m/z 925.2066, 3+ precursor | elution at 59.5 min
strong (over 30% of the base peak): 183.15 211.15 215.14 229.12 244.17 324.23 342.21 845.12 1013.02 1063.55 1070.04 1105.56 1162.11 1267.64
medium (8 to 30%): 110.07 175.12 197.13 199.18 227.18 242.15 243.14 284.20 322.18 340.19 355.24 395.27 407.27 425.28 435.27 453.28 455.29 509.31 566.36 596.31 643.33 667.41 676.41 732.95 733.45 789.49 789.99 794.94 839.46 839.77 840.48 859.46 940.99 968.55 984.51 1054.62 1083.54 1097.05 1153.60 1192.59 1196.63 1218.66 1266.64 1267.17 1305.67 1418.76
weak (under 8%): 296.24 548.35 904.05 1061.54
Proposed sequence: LGIAQAIIHHPSLLILDEPLNGVDPK
Estimated confidence: probable
Theoretical neutral mass: 2772.5538 Da
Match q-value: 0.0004
Protein: ABC transporter ATP-binding protein (RAK27_10390, A0AAW9K749)
Position in protein: 143-168
Measured neutral mass: 2772.598 Da
Ion assignments: y2+ 244.17; y8+ 839.46; y10+ 1083.54; y11+ 1196.63; b3+ 284.20; b4+ 355.24; b10+ 1054.62; b13++ 676.41; b14++ 732.95; b15++ 789.49; b13-H2O++ 667.41; immonium H 110.07; b14++ isotope 733.45; b15++ isotope 789.99
Probably co-isolated: ELPIIANGSYEGLLLEHPSVYAYAR, 3+, precursor 925.83. Ions: y1+ 175.12; b2+ 243.14; b3+ 340.19; b4+ 453.28; b5+ 566.36; y5+ 643.33; y9+ 1063.55; y10+ 1192.59; y11+ 1305.67; y12+ 1418.76

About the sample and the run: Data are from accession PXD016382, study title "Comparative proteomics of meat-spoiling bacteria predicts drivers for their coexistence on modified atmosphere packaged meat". Sample details: material: bacterial cells; medium: meat simulation medium; time: exponential growth phase. Proteolytic enzyme: trypsin. The peptide ions were fragmented by HCD; the mass spectrometer was Q Exactive HF-X.